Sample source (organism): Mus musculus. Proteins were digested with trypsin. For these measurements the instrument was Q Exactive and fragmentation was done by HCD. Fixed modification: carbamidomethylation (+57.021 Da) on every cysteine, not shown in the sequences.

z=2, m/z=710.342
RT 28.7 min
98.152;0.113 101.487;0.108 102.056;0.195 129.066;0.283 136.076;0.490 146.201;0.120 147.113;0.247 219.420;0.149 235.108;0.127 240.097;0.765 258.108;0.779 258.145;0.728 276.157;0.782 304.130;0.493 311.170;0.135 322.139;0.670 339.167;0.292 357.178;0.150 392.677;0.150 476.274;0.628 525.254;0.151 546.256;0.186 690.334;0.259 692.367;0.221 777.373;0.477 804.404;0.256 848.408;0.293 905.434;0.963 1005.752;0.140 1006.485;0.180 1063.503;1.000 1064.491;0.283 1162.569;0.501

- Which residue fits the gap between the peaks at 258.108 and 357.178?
  The residue matching the gap of 99.070 is valine (V), residue mass 99.068.

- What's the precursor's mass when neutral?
  1418.669 Da, from (m/z − 1.00728) × 2.

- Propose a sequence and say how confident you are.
  #1 EQVGTGASGEQAGTK: 99%

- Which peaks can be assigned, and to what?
  a1 102.056
int GA 129.066
y1 147.113
b2-H2O 240.097
b2 258.108
int VGT 258.145
b3-H2O 339.167
b3 357.178
y7 690.334
y8 777.373
y9 848.408
y10 905.434
y11 1006.485
y12 1063.503
y13 1162.569